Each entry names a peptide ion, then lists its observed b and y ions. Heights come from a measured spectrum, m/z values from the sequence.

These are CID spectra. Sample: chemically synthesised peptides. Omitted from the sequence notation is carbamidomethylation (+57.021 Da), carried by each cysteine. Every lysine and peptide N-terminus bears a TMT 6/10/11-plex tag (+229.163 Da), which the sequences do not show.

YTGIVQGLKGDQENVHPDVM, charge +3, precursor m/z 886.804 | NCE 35
[393.234,20] [b1+]
[461.206,110] [y4+]
[494.281,10] [b2+]
[551.303,20] [b3+]
[598.265,40] [y5+]
[664.387,70] [b4+]
[697.334,20] [y6+]
[709.942,120] [b9++]
[738.453,20] [b10++]
[763.455,60] [b5+]
[795.966,500] [b11++]
[799.396,20] [y12++]
[811.377,50] [y7+]
[855.938,40] [y13++]
[859.996,70] [b12++]
[891.514,30] [b6+]
[924.517,170] [b13++]
[940.419,10] [y8+]
[948.535,20] [b7+]
[981.538,500] [b14++]
[998.012,20] [y16++]
[1031.073,1000] [b15++]
[1061.619,20] [b8+]
[1068.478,40] [y9+]
[1083.065,10] [y18++]
[1099.602,950] [b16++]
[1133.589,30] [y19++]
[1240.526,20] [y11+]
[1590.926,20] [b11+]

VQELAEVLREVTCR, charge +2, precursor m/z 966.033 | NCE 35
[329.239,20] [b1+]
[457.297,30] [b2+]
[535.266,60] [y4+]
[586.340,120] [b3+]
[616.824,10] [y10++]
[634.382,20] [b9++]
[664.308,50] [y5+]
[673.366,30] [y11++]
[698.904,40] [b10++]
[699.424,60] [b4+]
[737.888,10] [y12++]
[748.438,30] [b11++]
[770.461,50] [b5+]
[798.962,30] [b12++]
[801.917,30] [y13++]
[820.409,20] [y6+]
[878.977,90] [b13++]
[899.504,120] [b6+]
[933.493,1000] [y7+]
[998.572,70] [b7+]
[1032.562,70] [y8+]
[1111.656,40] [b8+]
[1161.604,10] [y9+]
[1232.642,30] [y10+]
[1267.757,30] [b9+]
[1345.726,50] [y11+]
[1396.800,60] [b10+]
[1474.768,10] [y12+]
[1495.868,20] [b11+]
[1596.916,20] [b12+]
[1602.827,20] [y13+]
[1756.947,40] [b13+]

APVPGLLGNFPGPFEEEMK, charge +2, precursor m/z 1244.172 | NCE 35
[376.276,20] [y1+]
[398.260,30] [b2+]
[497.328,220] [b3+]
[507.316,90] [y2+]
[636.359,40] [y3+]
[646.823,30] [y9++]
[651.403,70] [b5+]
[720.358,20] [y10++]
[764.487,140] [b6+]
[765.401,120] [y4+]
[862.432,20] [y13++]
[877.571,160] [b7+]
[894.444,50] [y5+]
[934.592,60] [b8+]
[947.485,10] [y15++]
[996.011,470] [y16++]
[1041.512,40] [y6+]
[1048.635,190] [b9+]
[1094.072,130] [y18++]
[1138.565,120] [y7+]
[1195.704,580] [b10+]
[1292.756,1000] [b11+]
[1349.778,30] [b12+]
[1439.708,180] [y10+]
[1553.751,100] [y11+]
[1593.899,40] [b14+]
[1610.772,270] [y12+]
[1722.942,40] [b15+]
[1723.856,140] [y13+]
[1836.940,10] [y14+]
[1851.984,30] [b16+]
[1893.962,10] [y15+]
[1981.027,30] [b17+]
[1991.015,300] [y16+]

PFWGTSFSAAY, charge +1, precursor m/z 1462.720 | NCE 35
[474.291,110] [b2+]
[660.371,230] [b3+]
[717.392,160] [b4+]
[818.440,220] [b5+]
[905.472,270] [b6+]
[989.436,10] [y9+]
[1052.540,310] [b7+]
[1139.572,560] [b8+]
[1210.609,680] [b9+]
[1281.646,1000] [b10+]

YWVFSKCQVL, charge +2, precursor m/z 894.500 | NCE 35
[393.234,170] [b1+]
[519.260,20] [y4+]
[579.313,220] [b2+]
[605.347,10] [y8++]
[635.373,150] [b6++]
[678.381,220] [b3+]
[715.389,150] [b7++]
[779.418,550] [b8++]
[825.450,130] [b4+]
[828.952,1000] [b9++]
[876.517,530] [y5+]
[912.482,40] [b5+]
[963.549,210] [y6+]
[1110.618,320] [y7+]
[1209.686,160] [y8+]
[1269.740,10] [b6+]
[1395.766,170] [y9+]
[1429.770,10] [b7+]

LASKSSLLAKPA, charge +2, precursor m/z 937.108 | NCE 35
[544.366,20] [y3+]
[615.403,30] [y4+]
[629.910,20] [b8++]
[665.429,20] [b9++]
[728.487,20] [y5+]
[730.466,20] [y10++]
[765.985,50] [y11++]
[841.571,10] [y6+]
[844.058,1000] [b10++]
[858.581,60] [b4+]
[892.584,40] [b11++]
[1015.635,30] [y8+]
[1032.645,20] [b6+]
[1145.729,40] [b7+]
[1258.813,60] [b8+]
[1329.851,70] [b9+]
[1459.925,10] [y10+]
[1530.962,30] [y11+]

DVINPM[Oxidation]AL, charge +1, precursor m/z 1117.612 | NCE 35
[345.197,110] [b1+]
[444.266,160] [b2+]
[447.227,40] [y4+]
[557.350,320] [b3+]
[561.270,30] [y5+]
[671.393,1000] [b4+]
[768.445,60] [b5+]
[773.423,10] [y7+]
[915.481,140] [b6+]
[986.518,320] [b7+]

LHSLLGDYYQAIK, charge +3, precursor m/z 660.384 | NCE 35
[340.718,20] [b4++]
[343.254,30] [b1+]
[344.731,60] [y4++]
[376.276,530] [y1+]
[397.260,30] [b5++]
[426.263,50] [y5++]
[480.313,20] [b2+]
[483.285,200] [b7++]
[489.360,630] [y2+]
[507.795,20] [y6++]
[560.397,500] [y3+]
[564.816,410] [b8++]
[567.345,20] [b3+]
[593.819,20] [y8++]
[646.348,510] [b9++]
[650.361,30] [y9++]
[680.429,30] [b4+]
[688.456,270] [y4+]
[710.377,560] [b10++]
[745.896,1000] [b11++]
[750.419,20] [y11++]
[793.513,60] [b5+]
[802.438,550] [b12++]
[818.948,10] [y12++]
[850.535,10] [b6+]
[851.519,110] [y5+]
[965.562,50] [b7+]
[1014.582,20] [y6+]
[1128.625,60] [b8+]
[1129.609,30] [y7+]
[1186.631,10] [y8+]
[1291.688,40] [b9+]

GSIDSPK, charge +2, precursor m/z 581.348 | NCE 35
[287.192,30] [b1+]
[374.224,70] [b2+]
[376.276,310] [y1+]
[473.328,200] [y2+]
[487.308,90] [b3+]
[560.361,820] [y3+]
[602.335,1000] [b4+]
[675.387,90] [y4+]
[689.367,160] [b5+]
[786.419,40] [b6+]
[788.472,40] [y5+]
[875.504,40] [y6+]

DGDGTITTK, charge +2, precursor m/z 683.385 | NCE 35
[345.197,110] [b1+]
[346.231,20] [y4++]
[376.276,130] [y1+]
[402.219,30] [b2+]
[477.323,110] [y2+]
[517.246,1000] [b3+]
[574.267,80] [b4+]
[578.371,240] [y3+]
[675.315,90] [b5+]
[691.455,90] [y4+]
[788.399,110] [b6+]
[792.503,40] [y5+]
[849.524,860] [y6+]
[889.446,50] [b7+]
[964.551,40] [y7+]
[990.494,30] [b8+]
[1021.573,170] [y8+]

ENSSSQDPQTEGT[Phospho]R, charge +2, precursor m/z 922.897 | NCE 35
[359.213,10] [b1+]
[473.256,30] [b2+]
[542.197,10] [y4+]
[560.288,10] [b3+]
[643.245,20] [y5+]
[647.320,20] [b4+]
[734.352,40] [b5+]
[771.303,160] [y6+]
[862.410,60] [b6+]
[868.356,480] [y7+]
[977.437,1000] [b7+]
[983.383,10] [y8+]
[1202.549,30] [b9+]
[1285.506,20] [y11+]
[1303.596,20] [b10+]
[1432.639,50] [b11+]

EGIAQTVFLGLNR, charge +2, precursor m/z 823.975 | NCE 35
[289.162,20] [y2+]
[359.213,320] [b1+]
[360.214,30] [y6++]
[402.246,30] [y3+]
[416.234,460] [b2+]
[459.267,200] [y4+]
[460.272,30] [y8++]
[529.318,670] [b3+]
[572.352,210] [y5+]
[600.355,390] [b4+]
[719.420,380] [y6+]
[728.414,400] [b5+]
[818.488,130] [y7+]
[829.462,180] [b6+]
[919.536,370] [y8+]
[928.530,490] [b7+]
[1047.595,460] [y9+]
[1075.599,440] [b8+]
[1118.632,1000] [y10+]
[1188.683,350] [b9+]
[1231.716,140] [y11+]
[1245.704,150] [b10+]
[1288.737,660] [y12+]
[1358.788,140] [b11+]
[1472.831,220] [b12+]

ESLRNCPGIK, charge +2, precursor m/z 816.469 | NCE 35
[359.213,123] [b1+]
[376.276,526] [y1+]
[446.245,70] [b2+]
[489.360,70] [y2+]
[537.308,35] [y7++]
[546.381,53] [y3+]
[559.329,105] [b3+]
[572.293,158] [b8++]
[593.850,140] [y8++]
[628.835,175] [b9++]
[637.366,1000] [y9++]
[643.434,562] [y4+]
[715.430,211] [b4+]
[803.465,105] [y5+]
[829.473,88] [b5+]
[917.508,193] [y6+]
[989.504,123] [b6+]
[1073.609,53] [y7+]
[1086.556,18] [b7+]
[1143.578,88] [b8+]
[1186.693,53] [y8+]
[1256.662,298] [b9+]
[1273.725,158] [y9+]